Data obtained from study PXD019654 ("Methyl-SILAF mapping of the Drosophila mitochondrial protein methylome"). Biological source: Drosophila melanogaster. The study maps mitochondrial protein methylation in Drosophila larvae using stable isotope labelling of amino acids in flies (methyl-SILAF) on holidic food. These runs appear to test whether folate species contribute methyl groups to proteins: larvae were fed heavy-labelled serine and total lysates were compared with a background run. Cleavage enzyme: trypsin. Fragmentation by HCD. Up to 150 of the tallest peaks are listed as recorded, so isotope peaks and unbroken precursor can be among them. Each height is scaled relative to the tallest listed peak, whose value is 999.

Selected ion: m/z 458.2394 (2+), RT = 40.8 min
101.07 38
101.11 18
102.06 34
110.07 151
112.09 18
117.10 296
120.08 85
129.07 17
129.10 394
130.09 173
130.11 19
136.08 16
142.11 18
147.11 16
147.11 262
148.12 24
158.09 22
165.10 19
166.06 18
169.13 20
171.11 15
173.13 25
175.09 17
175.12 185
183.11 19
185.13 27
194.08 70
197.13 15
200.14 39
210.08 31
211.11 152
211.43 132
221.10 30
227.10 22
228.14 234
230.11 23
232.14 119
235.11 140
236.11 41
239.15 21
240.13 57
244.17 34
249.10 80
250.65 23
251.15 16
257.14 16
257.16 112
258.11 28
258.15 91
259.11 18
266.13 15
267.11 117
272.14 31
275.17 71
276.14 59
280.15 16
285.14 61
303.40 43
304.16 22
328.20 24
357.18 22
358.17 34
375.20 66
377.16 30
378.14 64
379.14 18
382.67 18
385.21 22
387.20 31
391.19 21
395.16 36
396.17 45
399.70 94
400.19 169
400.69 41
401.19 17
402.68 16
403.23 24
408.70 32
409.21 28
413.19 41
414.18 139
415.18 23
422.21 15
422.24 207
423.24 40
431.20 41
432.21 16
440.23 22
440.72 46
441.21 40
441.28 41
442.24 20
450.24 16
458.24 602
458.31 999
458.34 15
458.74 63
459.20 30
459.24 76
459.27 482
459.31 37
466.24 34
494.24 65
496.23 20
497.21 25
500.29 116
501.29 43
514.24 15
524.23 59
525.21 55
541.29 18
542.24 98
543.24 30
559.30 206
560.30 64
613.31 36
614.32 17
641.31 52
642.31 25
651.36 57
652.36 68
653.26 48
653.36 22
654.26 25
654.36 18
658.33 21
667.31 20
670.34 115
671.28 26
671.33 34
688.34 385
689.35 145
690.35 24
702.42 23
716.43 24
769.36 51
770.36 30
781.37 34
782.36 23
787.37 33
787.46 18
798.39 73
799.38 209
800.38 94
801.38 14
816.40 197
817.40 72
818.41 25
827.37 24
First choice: VQEHFQK 99%
PTMs: none
Formula: C41H62N12O12
Theoretical neutral mass: 914.4610 Da
Error: +3.5 ppm
Explained intensity: 54%
Observed mass: 914.464 Da
Annotation: 101.07 [imm(Q)], 101.11 [imm(K)], 102.06 [imm(E)], 110.07 [imm(H)], 120.08 [imm(F)], 129.10 [y1-H2O], 130.09 [y1-NH3], 130.11 [y1-H2O M+1], 147.11 [y1], 148.12 [y1 M+1], 200.14 [a2], 211.11 [b2-NH3], 228.14 [b2], 230.11 [int(QE-CO)], 249.10 [int(EH-H2O)], 257.14 [int(HF-CO)], 257.16 [y2-H2O], 258.11 [int(QE)], 258.15 [y2-NH3], 267.11 [int(EH)], 275.17 [y2], 276.14 [int(FQ)], 280.15 [y4++], 285.14 [int(HF)], 357.18 [b3], 396.17 [int(EHF-H2O)], 399.70 [y6-H2O++], 400.19 [y6-NH3++], 400.69 [y6-NH3++ M+1], 401.19 [y6-NH3++ M+2], 408.70 [y6++], 409.21 [y6++ M+1], 413.19 [int(HFQ)], 414.18 [int(EHF)], 415.18 [int(EHF) M+1], 422.24 [y3], 423.24 [y3 M+1], 458.24 [parent++], 458.74 [parent++ M+1], 466.24 [a4], 494.24 [b4], 541.29 [y4-H2O], 542.24 [int(QEHF)], 543.24 [int(QEHF) M+1], 559.30 [y4], 560.30 [y4 M+1], 613.31 [a5], 614.32 [a5 M+1], 641.31 [b5], 642.31 [b5 M+1], 688.34 [y5], 689.35 [y5 M+1], 690.35 [y5 M+2], 769.36 [b6], 770.36 [b6 M+1], 798.39 [y6-H2O], 799.38 [y6-NH3], 800.38 [y6-NH3 M+1], 801.38 [y6-NH3 M+2], 816.40 [y6], 817.40 [y6 M+1], 818.41 [y6 M+2]